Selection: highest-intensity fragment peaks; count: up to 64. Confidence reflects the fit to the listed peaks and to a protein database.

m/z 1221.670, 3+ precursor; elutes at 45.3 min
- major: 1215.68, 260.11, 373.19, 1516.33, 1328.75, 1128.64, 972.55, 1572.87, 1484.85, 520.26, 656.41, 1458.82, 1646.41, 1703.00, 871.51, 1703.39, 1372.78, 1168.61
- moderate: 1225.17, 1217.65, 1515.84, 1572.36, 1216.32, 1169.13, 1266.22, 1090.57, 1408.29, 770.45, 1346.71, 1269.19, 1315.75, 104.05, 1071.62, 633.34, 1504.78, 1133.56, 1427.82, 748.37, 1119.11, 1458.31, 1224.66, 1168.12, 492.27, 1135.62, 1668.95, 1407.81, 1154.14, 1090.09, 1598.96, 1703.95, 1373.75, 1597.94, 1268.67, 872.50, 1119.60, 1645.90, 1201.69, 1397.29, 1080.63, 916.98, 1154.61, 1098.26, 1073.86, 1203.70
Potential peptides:
- MQLFLDTANVEEIKKAYALGVISGVTTNPSLIAR [99%]
Modified residues: none | Elemental formula: C164H272N42O50S | Matched intensity: 70% | Observed mass: 3661.988 Da | Order not shown by the fragments: M1-Q2, A8-V10, E11-Y17, P29-R34
Peak assignments:
656.41  y6
770.45  y7
871.51  y8
972.55  y9
1071.62  y10
1128.64  y11
1215.68  y12
1328.75  y13
1427.82  y14
1484.85  y15
1597.94  y16
1668.95  y17
1407.81  y27++
1458.31  y28++
1515.84  y29++
1572.36  y30++
1645.90  y31++
260.11  b2
373.19  b3
520.26  b4
633.34  b5
748.37  b6
1133.56  b10
1090.09  b19++
1168.12  b21++
1224.66  b22++
492.27  a4
104.05  Imm-M
1225.17  b22++ iso1
1458.82  y28++ iso1
1516.33  y29++ iso1
1572.87  y30++ iso1
1646.41  y31++ iso1

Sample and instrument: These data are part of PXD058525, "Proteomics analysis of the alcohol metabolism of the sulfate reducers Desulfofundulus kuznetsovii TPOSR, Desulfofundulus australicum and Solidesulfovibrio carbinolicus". Conditions of this sample: organism: Desulfofundulus kuznetsovii; strain: TPOSR; material: cells; genotype: wild type; treatment: electron donor: lactate (control); dose: 20 mM; time: mid-exponential phase; setting: 55 °C. Proteins were subjected to digestion with trypsin. Precursors were fragmented using HCD; instrument: Orbitrap Exploris 480.